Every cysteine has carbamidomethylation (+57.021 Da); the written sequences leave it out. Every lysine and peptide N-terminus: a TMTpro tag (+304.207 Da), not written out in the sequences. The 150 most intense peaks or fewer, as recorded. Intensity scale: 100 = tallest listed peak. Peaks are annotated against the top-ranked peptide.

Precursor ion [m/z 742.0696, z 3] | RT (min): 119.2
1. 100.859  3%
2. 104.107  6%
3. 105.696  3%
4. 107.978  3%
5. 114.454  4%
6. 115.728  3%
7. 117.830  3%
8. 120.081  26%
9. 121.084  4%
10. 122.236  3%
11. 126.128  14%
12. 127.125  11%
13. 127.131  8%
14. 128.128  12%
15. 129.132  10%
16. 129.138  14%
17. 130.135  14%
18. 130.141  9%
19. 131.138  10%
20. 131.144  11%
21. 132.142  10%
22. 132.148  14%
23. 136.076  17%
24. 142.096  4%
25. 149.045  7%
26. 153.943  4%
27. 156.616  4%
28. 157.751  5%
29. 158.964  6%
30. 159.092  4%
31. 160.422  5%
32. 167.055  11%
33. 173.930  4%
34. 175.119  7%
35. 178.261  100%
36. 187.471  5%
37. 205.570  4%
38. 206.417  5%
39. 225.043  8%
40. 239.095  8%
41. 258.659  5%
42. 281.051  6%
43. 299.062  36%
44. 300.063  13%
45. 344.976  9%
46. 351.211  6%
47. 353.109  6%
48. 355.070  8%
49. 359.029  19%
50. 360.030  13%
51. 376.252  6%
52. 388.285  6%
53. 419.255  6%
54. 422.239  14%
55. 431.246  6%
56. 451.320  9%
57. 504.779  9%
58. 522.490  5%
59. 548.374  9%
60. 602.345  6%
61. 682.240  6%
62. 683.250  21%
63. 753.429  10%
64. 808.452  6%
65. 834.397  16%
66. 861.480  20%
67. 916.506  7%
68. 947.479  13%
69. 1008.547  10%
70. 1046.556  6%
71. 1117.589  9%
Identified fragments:
- 175.119: y1 +R
- 834.397: y7
- 947.479: y8 +L
- 1046.556: y9 +V
- 1117.589: y10 +A
- 419.255: b1 +N
- 861.480: b5
- 1008.547: b6 +F
- 120.081: imm(F)
- 126.128: tag reporter
- 127.125: tag reporter
- 127.131: tag reporter
- 128.128: tag reporter
- 129.132: tag reporter
- 129.138: tag reporter
- 130.135: tag reporter
- 130.141: tag reporter
- 131.138: tag reporter
- 131.144: tag reporter
- 132.142: tag reporter
- 132.148: tag reporter
- 121.084: imm(F) isotope
Match: NPPTFFVAVLTDINSER
How sure: 0.99
Other candidates: n/a
Modified residues: only the fixed ones
Chemical formula: C95[13C]7H159N23[15N]2O30
Theoretical neutral mass: 2223.1860 Da
Error: +0.4 ppm
Bond coverage: 8 of 16
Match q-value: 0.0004
Measured neutral mass: 2223.187 Da
Order not shown by the fragments: P2-F5, T11-E16

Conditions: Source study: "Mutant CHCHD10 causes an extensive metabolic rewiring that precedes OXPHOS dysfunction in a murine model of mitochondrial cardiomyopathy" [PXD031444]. The biological material was derived from Mus musculus. Enzyme used for proteolysis: trypsin. Mass spectrometer: Orbitrap Fusion Lumos. Fragmentation method: HCD.